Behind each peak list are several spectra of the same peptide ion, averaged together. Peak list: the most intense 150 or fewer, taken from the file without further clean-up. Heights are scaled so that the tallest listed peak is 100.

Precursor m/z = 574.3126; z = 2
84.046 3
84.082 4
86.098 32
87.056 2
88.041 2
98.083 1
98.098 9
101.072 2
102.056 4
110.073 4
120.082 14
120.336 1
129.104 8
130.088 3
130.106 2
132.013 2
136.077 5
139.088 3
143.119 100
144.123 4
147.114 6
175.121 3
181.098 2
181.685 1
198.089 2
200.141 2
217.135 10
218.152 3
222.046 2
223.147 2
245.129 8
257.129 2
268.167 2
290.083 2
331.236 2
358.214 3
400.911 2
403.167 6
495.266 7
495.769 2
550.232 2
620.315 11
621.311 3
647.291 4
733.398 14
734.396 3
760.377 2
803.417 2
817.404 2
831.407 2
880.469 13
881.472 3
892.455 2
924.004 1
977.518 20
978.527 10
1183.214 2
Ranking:
1. [Carbamidomethyl]-LPFICE[Carbamidomethyl]LAK: high
PTMs: carbamidomethylation on the N-terminus and carbamidomethylation on E6
Matched intensity: 80%
Bond coverage: 7 of 8
Protein match: Fumarate reductase flavoprotein subunit (frdA, P00363)
Protein's organism: Escherichia coli
Residues the ladder does not order: C5-E6
Explained peaks: 147.114 -> y1; 218.152 -> y2; 331.236 -> y3; 620.315 -> y5; 733.398 -> y6; 880.469 -> y7; 977.518 -> y8; 268.167 -> b2; 817.404 -> b6; 129.104 -> y1-H2O; 130.088 -> y1-NH3; 200.141 -> y2-H2O; 143.119 -> a1; 217.135 -> internal PF-CO; 245.129 -> internal PF; 290.083 -> internal CE[Carbamidomethyl]; 358.214 -> internal PFI; 403.167 -> internal ICE[Carbamidomethyl]; 550.232 -> internal FICE[Carbamidomethyl]; 647.291 -> internal PFICE[Carbamidomethyl]; 760.377 -> internal PFICE[Carbamidomethyl]L; 84.082 -> imm. K-NH3; 86.098 -> imm. L/I; 120.082 -> imm. F; 130.106 -> y1-H2O isotope; 144.123 -> a1 isotope; 621.311 -> y5 isotope; 734.396 -> y6 isotope; 881.472 -> y7 isotope; 978.527 -> y8 isotope

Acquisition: Species of origin: Escherichia coli. Peptides were fragmented with HCD.